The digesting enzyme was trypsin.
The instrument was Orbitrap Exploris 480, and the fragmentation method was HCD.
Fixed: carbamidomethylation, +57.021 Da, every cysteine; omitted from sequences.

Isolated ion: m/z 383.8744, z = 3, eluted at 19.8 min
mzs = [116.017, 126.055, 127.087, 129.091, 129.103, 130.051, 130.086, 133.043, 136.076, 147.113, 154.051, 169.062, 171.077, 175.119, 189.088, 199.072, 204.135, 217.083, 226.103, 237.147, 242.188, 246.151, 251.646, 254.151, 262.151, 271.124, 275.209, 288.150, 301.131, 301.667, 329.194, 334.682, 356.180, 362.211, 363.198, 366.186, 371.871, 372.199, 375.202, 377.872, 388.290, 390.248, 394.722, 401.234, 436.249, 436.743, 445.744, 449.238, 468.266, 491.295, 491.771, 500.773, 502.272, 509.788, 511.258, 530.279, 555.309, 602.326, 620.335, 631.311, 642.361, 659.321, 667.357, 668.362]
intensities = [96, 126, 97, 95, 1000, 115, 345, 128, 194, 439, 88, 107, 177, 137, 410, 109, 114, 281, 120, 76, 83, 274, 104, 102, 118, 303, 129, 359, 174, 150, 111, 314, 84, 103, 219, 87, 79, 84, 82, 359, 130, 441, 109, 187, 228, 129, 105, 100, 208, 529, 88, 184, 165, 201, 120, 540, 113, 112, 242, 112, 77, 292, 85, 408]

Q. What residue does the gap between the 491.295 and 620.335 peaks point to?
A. Delta = 129.040; match: glutamate (E) (residue mass 129.043).

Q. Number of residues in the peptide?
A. The peptide has 9 residues.

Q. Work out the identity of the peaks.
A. 147.11 [y1]; 390.25 [y3]; 491.30 [y4]; 246.15 [y4²⁺]; 620.34 [y5]; 509.79 [y8²⁺]; 288.15 [b2]; 401.23 [b3]; 530.28 [b4]; 659.32 [b5]; 129.10 [y1-H2O]; 130.09 [y1-NH3]; 237.15 [y4-H2O²⁺]; 602.33 [y5-H2O]; 301.67 [y5-H2O²⁺]; 366.19 [y6-H2O²⁺]; 271.12 [b2-NH3]; 377.87 [prec-H2O³⁺]; 171.08 [int. TS-H2O]; 189.09 [int. TS]

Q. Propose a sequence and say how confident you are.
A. MRLEETSRK
How sure: 99%
Other contenders: none found

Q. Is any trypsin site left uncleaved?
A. Count: 2. Location: after R2 and R8.

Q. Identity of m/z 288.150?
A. It is b2 at m/z 288.150: the first 2 residues (MR), charge 1+.

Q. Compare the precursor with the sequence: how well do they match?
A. m/z (calc) = 383.8730; error = +3.6 ppm.